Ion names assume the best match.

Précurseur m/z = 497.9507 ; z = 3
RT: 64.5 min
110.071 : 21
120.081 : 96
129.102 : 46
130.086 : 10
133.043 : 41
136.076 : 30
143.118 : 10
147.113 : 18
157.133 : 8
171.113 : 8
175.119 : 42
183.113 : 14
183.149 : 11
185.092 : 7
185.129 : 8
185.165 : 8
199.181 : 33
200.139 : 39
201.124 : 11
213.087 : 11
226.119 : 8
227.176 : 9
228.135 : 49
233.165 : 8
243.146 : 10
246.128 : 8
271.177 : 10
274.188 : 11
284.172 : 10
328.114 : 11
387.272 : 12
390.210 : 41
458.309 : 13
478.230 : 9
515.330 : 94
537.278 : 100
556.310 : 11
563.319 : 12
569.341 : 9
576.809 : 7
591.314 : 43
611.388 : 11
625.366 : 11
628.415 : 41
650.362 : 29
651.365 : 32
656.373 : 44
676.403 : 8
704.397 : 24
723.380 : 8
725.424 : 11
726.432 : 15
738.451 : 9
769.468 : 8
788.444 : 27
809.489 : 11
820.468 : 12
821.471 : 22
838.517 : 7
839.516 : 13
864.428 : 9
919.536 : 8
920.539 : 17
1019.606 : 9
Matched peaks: 175.119 y1 +R, 387.272 y3 +VI, 458.309 y4 +A, 515.330 y5 +G, 628.415 y6 +L, 788.444 y7 +C(cam), 478.230 b4, 591.314 b5 +I, 704.397 b6 +I, 864.428 b7 +C(cam), 271.177 y2-NH3, 611.388 y6-NH3, 650.362 b12-H2O^2+, 563.319 a5, 676.403 a6, 133.043 immonium C(cam), 136.076 immonium Y
Peptide call: KYDAIIC(cam)LGAVIR
Certainty: 99%
Other candidates: none close
Theoretical neutral mass: 1490.8279 Da
Bonds covered: 8 of 12
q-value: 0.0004
Stretches of unproven order: K1-A4, V11-I12
Likely interfering peptide: NINKVVGLIFSQR/3 at m/z 496.63, with 228.135 b2, 390.210 y3, 537.278 y4, 569.341 b5, 820.468 y7, 838.517 b8, 919.536 y8

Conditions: The peptides come from proteins digested with trypsin. Setup: Orbitrap Exploris 480, HCD.